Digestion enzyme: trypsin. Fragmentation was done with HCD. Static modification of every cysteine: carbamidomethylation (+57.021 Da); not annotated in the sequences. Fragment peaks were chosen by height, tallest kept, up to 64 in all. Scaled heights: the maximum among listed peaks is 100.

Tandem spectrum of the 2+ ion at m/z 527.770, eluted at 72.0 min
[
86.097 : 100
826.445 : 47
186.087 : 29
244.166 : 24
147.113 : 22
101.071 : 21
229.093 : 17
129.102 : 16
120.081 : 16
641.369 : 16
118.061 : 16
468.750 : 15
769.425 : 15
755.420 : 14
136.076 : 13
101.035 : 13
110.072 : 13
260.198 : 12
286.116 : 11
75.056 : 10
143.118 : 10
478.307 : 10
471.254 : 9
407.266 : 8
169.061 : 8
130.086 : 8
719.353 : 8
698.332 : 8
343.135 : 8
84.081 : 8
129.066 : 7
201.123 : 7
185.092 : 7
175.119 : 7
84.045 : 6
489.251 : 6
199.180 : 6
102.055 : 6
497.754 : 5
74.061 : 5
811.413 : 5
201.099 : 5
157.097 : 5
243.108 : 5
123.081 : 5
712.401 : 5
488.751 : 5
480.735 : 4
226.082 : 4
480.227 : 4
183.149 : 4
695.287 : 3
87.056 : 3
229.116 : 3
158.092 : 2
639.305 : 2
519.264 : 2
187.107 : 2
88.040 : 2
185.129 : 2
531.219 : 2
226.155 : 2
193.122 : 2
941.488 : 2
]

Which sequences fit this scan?
[Carbamyl]-GQGGAYAFLK (almost certain, 99%)

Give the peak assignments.
84.045 is imm. Q-NH3, 84.081 is imm. K-NH3, 86.097 is imm. L/I, 101.035 is b1, 101.071 is imm. Q, 120.081 is imm. F, 129.066 is internal GA, 129.102 is y1-H2O, 130.086 is y1-NH3, 136.076 is imm. Y, 147.113 is y1, 158.092 is internal QG-CO, 186.087 is internal QG, 201.099 is a2, 229.093 is b2, 243.108 is internal QGG, 260.198 is y2, 286.116 is b3, 343.135 is b4, 407.266 is y3, 478.307 is y4, 519.264 is precursor-NH3^2, 641.369 is y5, 712.401 is y6, 769.425 is y7, 826.445 is y8

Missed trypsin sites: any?
None were missed.

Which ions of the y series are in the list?
y1, y2, y3, y4, y5, y6, y7 and y8.

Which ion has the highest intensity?
The ion observed at m/z 86.097 is imm. L/I. It represents the immonium ion of leucine or isoleucine.